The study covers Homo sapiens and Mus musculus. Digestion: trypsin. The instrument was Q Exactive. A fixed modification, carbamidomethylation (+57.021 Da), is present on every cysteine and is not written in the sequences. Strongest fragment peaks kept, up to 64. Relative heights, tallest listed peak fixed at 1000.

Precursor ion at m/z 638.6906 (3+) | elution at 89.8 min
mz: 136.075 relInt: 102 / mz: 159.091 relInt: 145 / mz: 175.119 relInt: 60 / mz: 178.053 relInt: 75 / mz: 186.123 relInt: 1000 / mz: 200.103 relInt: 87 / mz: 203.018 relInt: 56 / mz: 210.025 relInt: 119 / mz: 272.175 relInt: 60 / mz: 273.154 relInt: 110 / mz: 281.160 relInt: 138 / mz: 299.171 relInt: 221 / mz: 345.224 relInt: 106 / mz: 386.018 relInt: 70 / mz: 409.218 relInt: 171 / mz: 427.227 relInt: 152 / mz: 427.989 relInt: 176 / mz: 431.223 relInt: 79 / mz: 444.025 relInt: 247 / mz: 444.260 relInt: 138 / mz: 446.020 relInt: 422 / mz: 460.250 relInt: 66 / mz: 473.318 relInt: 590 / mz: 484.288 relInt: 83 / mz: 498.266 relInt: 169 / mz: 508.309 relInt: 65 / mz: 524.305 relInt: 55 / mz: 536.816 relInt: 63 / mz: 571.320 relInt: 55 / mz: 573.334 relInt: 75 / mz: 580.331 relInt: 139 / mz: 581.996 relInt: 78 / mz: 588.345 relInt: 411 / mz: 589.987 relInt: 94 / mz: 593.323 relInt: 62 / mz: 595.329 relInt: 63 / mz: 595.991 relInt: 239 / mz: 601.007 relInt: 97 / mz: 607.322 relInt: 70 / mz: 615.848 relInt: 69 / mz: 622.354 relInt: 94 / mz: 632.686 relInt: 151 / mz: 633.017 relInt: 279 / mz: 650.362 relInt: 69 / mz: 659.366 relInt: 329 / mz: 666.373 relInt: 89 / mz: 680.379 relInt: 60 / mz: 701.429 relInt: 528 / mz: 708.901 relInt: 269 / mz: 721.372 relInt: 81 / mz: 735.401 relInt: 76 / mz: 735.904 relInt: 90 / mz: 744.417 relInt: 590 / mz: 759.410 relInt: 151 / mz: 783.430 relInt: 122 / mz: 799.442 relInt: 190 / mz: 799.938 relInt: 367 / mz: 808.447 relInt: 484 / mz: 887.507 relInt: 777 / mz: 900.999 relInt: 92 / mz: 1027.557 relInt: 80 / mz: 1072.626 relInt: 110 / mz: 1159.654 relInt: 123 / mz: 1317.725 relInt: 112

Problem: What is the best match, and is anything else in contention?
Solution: (ac)-AGKQAVSASGKWLDGIRK
Assignment confidence: 0.85
Runners-up: AGK(ac)QAVSASGKWLDGIRK 0.15

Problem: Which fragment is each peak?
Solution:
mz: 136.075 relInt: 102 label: n/a / mz: 159.091 relInt: 145 label: imm W / mz: 175.119 relInt: 60 label: n/a / mz: 178.053 relInt: 75 label: n/a / mz: 186.123 relInt: 1000 label: internal GK / mz: 200.103 relInt: 87 label: internal QA / mz: 203.018 relInt: 56 label: n/a / mz: 210.025 relInt: 119 label: n/a / mz: 272.175 relInt: 60 label: n/a / mz: 273.154 relInt: 110 label: internal SGK / mz: 281.160 relInt: 138 label: b3-H2O / mz: 299.171 relInt: 221 label: b3 / mz: 345.224 relInt: 106 label: n/a / mz: 386.018 relInt: 70 label: n/a / mz: 409.218 relInt: 171 label: b4-H2O / mz: 427.227 relInt: 152 label: b4 / mz: 427.989 relInt: 176 label: n/a / mz: 431.223 relInt: 79 label: n/a / mz: 444.025 relInt: 247 label: n/a / mz: 444.260 relInt: 138 label: y7++ / mz: 446.020 relInt: 422 label: n/a / mz: 460.250 relInt: 66 label: n/a / mz: 473.318 relInt: 590 label: y4 / mz: 484.288 relInt: 83 label: n/a / mz: 498.266 relInt: 169 label: b5 / mz: 508.309 relInt: 65 label: y8++ / mz: 524.305 relInt: 55 label: n/a / mz: 536.816 relInt: 63 label: y9++ / mz: 571.320 relInt: 55 label: y5-NH3 / mz: 573.334 relInt: 75 label: n/a / mz: 580.331 relInt: 139 label: y10++ / mz: 581.996 relInt: 78 label: y16+++ / mz: 588.345 relInt: 411 label: y5 / mz: 589.987 relInt: 94 label: n/a / mz: 593.323 relInt: 62 label: n/a / mz: 595.329 relInt: 63 label: n/a / mz: 595.991 relInt: 239 label: n/a / mz: 601.007 relInt: 97 label: y17+++ / mz: 607.322 relInt: 70 label: b12++ / mz: 615.848 relInt: 69 label: y11++ / mz: 622.354 relInt: 94 label: n/a / mz: 632.686 relInt: 151 label: parent-H2O+++ / mz: 633.017 relInt: 279 label: parent-NH3+++ / mz: 650.362 relInt: 69 label: y12-H2O++ / mz: 659.366 relInt: 329 label: y12++ / mz: 666.373 relInt: 89 label: n/a / mz: 680.379 relInt: 60 label: n/a / mz: 701.429 relInt: 528 label: y6 / mz: 708.901 relInt: 269 label: y13++ / mz: 721.372 relInt: 81 label: b14++ / mz: 735.401 relInt: 76 label: n/a / mz: 735.904 relInt: 90 label: y14-NH3++ / mz: 744.417 relInt: 590 label: y14++ / mz: 759.410 relInt: 151 label: n/a / mz: 783.430 relInt: 122 label: n/a / mz: 799.442 relInt: 190 label: y15-H2O++ / mz: 799.938 relInt: 367 label: y15-NH3++ / mz: 808.447 relInt: 484 label: y15++ / mz: 887.507 relInt: 777 label: y7 / mz: 900.999 relInt: 92 label: y17++ / mz: 1027.557 relInt: 80 label: b11 / mz: 1072.626 relInt: 110 label: y9 / mz: 1159.654 relInt: 123 label: y10 / mz: 1317.725 relInt: 112 label: y12